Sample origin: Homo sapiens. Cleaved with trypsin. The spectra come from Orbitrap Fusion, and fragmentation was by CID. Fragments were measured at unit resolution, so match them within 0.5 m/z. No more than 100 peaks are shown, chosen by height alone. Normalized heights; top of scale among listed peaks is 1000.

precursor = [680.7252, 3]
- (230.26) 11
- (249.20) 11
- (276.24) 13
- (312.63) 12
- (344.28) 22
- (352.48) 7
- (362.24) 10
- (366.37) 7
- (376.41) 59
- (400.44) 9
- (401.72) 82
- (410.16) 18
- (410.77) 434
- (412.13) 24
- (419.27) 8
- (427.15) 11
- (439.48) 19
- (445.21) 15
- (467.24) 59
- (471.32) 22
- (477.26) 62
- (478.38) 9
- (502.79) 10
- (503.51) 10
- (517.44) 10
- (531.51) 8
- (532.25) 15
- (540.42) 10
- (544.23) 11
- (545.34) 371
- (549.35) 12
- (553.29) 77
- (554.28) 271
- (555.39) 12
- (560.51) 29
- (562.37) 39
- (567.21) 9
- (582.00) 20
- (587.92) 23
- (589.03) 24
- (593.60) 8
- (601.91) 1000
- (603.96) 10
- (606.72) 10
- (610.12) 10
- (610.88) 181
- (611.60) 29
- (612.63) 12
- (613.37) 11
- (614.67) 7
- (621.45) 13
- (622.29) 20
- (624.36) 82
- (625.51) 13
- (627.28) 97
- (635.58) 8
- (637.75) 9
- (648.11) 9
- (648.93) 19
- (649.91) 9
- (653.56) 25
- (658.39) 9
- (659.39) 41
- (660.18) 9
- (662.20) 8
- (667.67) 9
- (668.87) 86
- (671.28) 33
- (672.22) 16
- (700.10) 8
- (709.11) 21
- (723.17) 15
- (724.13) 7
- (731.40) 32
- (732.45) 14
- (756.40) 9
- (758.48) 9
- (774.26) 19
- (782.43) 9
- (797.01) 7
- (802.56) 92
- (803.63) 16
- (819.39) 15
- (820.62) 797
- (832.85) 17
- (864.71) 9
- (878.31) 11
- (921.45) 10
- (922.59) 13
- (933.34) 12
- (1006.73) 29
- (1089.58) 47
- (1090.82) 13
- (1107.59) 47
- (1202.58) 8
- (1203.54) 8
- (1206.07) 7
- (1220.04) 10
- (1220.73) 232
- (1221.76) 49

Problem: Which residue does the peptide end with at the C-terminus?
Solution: Lysine (K)

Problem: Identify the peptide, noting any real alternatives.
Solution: (+229.16)-LQPYFQTLPVM(+15.99)TK(+229.16)
Match probability: 0.99
Runners-up: none close

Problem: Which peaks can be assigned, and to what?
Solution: 376.41 y1, 477.26 y2, 624.36 y3, 820.62 y5, 410.77 y5++, 467.24 y6++, 471.32 b2, 731.40 b4, 1006.73 b6, 1107.59 b7, 554.28 b7++, 1220.73 b8, 610.88 b8++, 659.39 b9++, 709.11 b10++, 802.56 y5-H2O, 1089.58 b7-H2O, 545.34 b7-H2O++, 601.91 b8-H2O++, 478.38 y2 isotope, 625.51 y3 isotope, 732.45 b4 isotope, 803.63 y5-H2O isotope, 1221.76 b8 isotope

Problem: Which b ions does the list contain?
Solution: b2, b4, b6, b7, b8, b9 and b10.

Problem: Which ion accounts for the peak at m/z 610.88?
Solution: m/z 610.88 is b8++: the first 8 residues (LQPYFQTL), charge 2+.

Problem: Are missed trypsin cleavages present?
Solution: No.

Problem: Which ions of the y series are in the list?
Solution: y1, y2, y3, y5 and y6.